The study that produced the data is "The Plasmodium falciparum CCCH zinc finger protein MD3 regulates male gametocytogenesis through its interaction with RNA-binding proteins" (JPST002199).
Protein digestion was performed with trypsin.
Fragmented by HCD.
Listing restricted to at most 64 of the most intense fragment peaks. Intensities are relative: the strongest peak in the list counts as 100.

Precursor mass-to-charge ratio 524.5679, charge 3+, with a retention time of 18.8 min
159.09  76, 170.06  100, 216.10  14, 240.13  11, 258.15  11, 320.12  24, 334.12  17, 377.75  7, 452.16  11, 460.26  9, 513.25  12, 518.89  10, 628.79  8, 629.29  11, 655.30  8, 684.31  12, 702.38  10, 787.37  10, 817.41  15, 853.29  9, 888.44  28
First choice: WEC(cam)AHADIEQGQK
Chance of being right: 99%
Formula: C66H98N20O23S
Mass error: -1.0 ppm
Share of listed intensity explained: 46%
Bonds covered: 6 of 12
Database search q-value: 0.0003
Order taken from the database: W1-E2, C3-A4, I8-E9, Q10-K13
Peak identities:
159.09 imm W
258.15 y2-NH3+
460.26 y4+
513.25 y9++
518.89 p-NH3+++
628.79 y11++
684.31 y12-H2O++
702.38 y6+
817.41 y7+
888.44 y8+